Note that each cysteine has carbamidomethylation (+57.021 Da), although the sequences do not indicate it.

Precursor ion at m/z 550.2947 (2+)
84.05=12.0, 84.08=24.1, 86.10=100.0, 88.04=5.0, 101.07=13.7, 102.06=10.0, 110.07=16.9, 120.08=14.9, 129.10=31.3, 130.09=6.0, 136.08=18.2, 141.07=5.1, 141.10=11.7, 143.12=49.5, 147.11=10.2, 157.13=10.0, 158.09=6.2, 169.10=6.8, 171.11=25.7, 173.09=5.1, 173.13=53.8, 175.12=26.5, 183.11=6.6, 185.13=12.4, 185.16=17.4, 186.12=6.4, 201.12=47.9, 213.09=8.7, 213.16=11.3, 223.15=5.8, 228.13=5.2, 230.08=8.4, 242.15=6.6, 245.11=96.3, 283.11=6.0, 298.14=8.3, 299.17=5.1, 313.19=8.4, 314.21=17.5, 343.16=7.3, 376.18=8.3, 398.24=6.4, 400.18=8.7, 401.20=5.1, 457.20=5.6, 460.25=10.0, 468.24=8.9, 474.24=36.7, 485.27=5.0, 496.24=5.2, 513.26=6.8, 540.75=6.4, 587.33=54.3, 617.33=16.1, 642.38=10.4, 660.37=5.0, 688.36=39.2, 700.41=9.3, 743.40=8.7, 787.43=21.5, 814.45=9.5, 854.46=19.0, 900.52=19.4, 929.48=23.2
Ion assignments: Q-NH3 immonium at 84.05, L/I immonium at 86.10, D immonium at 88.04, Q immonium at 101.07, a2 at 143.12, y1-NH3 at 158.09, b2 at 171.11, y1 at 175.12, int. LGQ at 299.17, int. DNI at 343.16, int. NILG at 398.24, b4 at 400.18, y4 at 474.24, a5 at 485.27, b5-NH3 at 496.24, b5 at 513.26, y5 at 587.33, y6 at 700.41, y7 at 814.45, y8 at 929.48
Possible identities:
- AVDNILGQNR (confidence 99%)
Modifications: none
Molecular formula: C45H78N16O16
Calculated monoisotopic mass: 1098.5782 Da
Share of listed intensity explained: 38%
Bond coverage: 6 of 9
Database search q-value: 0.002
Stretches of unproven order: A1-V2, G7-N9

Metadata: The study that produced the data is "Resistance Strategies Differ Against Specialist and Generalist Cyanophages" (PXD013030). Conditions of this sample: organism: Synechococcus; treatment: cyanophage infection. Peptides were produced with trypsin as the protease. MS instrument: Q Exactive | fragmentation: HCD.